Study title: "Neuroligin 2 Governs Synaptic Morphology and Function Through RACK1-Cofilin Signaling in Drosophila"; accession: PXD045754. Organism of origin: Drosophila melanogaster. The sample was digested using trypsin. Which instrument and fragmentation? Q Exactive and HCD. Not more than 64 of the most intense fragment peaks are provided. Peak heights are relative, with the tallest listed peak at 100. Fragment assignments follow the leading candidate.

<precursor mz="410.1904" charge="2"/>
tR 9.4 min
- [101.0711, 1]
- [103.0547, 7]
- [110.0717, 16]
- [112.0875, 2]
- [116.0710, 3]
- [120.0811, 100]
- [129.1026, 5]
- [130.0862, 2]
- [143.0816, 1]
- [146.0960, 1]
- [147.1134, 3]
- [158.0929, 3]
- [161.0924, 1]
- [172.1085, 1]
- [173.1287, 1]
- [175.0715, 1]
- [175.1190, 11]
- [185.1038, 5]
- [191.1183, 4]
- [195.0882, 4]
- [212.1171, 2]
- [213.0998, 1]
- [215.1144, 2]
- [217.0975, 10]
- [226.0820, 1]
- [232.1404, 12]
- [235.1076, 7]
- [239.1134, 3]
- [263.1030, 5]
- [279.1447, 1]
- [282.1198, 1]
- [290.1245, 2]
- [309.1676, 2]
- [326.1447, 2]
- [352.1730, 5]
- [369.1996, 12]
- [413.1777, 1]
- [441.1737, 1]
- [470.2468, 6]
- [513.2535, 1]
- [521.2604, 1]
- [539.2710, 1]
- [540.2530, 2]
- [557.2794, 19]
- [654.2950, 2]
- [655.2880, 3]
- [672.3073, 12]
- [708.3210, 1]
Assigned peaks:
175.1190 → y1+
232.1404 → y2+
369.1996 → y3+
470.2468 → y4+
557.2794 → y5+
279.1447 → y5++
672.3073 → y6+
263.1030 → b2+
158.0929 → y1-NH3+
215.1144 → y2-NH3+
352.1730 → y3-NH3+
539.2710 → y5-H2O+
540.2530 → y5-NH3+
654.2950 → y6-H2O+
235.1076 → a2+
195.0882 → internal-HG
239.1134 → internal-TH
326.1447 → internal-STH
441.1737 → internal-DSTH
110.0717 → imm(H)
112.0875 → imm(R-NH3)
120.0811 → imm(F)
Proposed peptides: {"FDSTHGR": 0.99}
PTMs: none
Calculated mass: 818.3671 Da
Precursor mass error: -1.1 ppm
Explained intensity: 79%
Bond coverage: 6 of 6